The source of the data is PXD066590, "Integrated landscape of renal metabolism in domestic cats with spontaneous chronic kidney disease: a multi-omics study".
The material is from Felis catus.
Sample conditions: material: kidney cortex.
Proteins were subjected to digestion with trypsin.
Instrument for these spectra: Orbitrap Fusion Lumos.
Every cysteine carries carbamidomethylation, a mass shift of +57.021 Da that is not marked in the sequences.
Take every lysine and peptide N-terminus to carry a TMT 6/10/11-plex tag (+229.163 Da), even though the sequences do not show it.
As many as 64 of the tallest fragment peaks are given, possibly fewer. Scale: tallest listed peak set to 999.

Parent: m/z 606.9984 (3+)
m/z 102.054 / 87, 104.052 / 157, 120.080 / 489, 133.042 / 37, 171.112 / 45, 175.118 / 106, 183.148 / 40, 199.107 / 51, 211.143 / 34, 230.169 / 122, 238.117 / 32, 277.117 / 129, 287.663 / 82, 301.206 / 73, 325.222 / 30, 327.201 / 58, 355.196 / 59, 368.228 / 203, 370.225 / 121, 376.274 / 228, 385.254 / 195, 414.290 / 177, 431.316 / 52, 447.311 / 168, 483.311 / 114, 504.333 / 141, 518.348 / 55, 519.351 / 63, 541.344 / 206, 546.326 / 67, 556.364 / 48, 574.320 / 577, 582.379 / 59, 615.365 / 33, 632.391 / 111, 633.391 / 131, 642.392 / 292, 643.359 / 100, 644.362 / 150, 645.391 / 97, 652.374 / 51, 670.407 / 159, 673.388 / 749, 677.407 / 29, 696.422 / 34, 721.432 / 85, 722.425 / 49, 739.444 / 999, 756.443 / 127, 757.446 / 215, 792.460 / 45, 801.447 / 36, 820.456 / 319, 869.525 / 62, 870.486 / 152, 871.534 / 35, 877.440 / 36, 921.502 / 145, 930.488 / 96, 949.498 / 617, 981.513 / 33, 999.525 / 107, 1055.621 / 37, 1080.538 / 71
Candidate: ALCVFEMPTGVPLR [99%]
Calculated monoisotopic mass: 1817.9735 Da
Neutral mass: 1817.973 Da
Annotated peaks: y(7) at 739.444; b(4) at 673.388; b(6) at 949.498; b(3) at 574.320; imm. F at 120.080; b(5) at 820.456; y(6) at 642.392; y(5) at 541.344; y(3)-NH3 at 368.228; y(3) at 385.254; b(2) at 414.290; imm. M at 104.052; y(8) at 870.486; a(6) at 921.502; int FE at 277.117; intact tag at 230.169; y(7) 2+ at 370.225; y(9) at 999.525; y(1) at 175.118; a(4) at 645.391; imm. E at 102.054; y(7)-H2O at 721.432; b(1) at 301.206; b(7) at 1080.538; a(3) at 546.326; int PTGV at 355.196; int PT at 199.107; a(5) at 792.460; int PT-CO at 171.112; int PL-CO at 183.148; imm. C(cam) at 133.042; int PL at 211.143; y(9)-H2O at 981.513
Likely co-fragmented peptide: NLGELITTLNAAK (3+), giving y(1) at 376.274; y(2) at 447.311; y(3) at 518.348; y(4) at 632.391; b(4) at 643.359; b(5) at 756.443; b(6) at 869.525